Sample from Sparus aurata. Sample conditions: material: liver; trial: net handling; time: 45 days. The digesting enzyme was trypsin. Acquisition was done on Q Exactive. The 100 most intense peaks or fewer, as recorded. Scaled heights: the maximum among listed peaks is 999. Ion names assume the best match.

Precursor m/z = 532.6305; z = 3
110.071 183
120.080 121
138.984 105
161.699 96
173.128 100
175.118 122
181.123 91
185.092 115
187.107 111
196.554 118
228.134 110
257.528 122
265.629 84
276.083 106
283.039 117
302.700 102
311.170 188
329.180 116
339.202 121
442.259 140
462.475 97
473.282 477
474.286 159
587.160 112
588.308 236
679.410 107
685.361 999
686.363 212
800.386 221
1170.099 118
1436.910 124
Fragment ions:
175.118	y1
228.134	b2
311.170	b3-H2O
329.180	b3
473.282	y4
474.286	y4 13C
588.308	y5
679.410	b7-H2O
685.361	y6
686.363	y6 13C
800.386	y7
ID: VQTVVGLVDPDQLGR - 99%
Modifications: none | Elemental formula: C69H118N20O23 | Monoisotopic mass: 1594.8679 Da | Bond coverage: 7 of 14 | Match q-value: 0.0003 | Organism: Sparus aurata | Stretches of unproven order: V1-Q2, V4-V8, Q12-G14